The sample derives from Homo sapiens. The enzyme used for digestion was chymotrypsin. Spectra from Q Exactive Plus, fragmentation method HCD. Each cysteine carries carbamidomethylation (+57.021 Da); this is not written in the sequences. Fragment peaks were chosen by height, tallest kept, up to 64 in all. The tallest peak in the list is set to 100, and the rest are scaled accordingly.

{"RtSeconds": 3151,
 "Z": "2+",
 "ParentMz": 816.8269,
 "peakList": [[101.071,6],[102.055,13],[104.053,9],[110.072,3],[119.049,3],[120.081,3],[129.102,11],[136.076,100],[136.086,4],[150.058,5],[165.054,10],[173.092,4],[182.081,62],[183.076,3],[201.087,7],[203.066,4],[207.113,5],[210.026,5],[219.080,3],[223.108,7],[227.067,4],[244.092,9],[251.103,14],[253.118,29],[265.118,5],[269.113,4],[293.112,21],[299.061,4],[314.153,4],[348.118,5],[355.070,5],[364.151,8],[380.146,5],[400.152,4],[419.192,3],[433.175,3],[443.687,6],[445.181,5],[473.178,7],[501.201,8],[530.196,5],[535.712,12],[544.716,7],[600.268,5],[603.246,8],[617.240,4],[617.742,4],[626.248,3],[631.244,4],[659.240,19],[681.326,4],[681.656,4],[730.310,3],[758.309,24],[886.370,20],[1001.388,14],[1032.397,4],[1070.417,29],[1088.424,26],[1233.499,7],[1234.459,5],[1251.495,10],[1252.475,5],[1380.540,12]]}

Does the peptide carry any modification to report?
No modification to report.

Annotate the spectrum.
{"Imm-Q": 101.071, "Imm-E": 102.055, "Imm-H": 110.072, "Imm-Y": 136.076, "internal EA-CO": 173.092, "y1": 182.081, "internal EA-H2O": 183.076, "internal EA": 201.087, "internal DS": 203.066, "internal QD": 244.092, "a2": 251.103, "y2": 253.118, "internal YE-CO": 265.118, "internal YE": 293.112, "y3-H2O": 364.151, "internal SYE": 380.146, "b8²⁺": 443.687, "a4": 445.181, "b4": 473.178, "b9²⁺": 501.201, "b5": 530.196, "b10-H2O²⁺": 535.712, "b10²⁺": 544.716, "b11-H2O²⁺": 617.240, "b11-H2O²⁺+i": 617.742, "b11²⁺": 626.248, "a6": 631.244, "b6": 659.240, "a7": 730.310, "b7": 758.309, "b8": 886.370, "b9": 1001.388, "b10-H2O": 1070.417, "b10": 1088.424, "b11-NH3": 1234.459, "b11": 1251.495, "b12": 1380.540}

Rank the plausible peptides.
DYGHGEVQDSYEAY
Probability: 0.99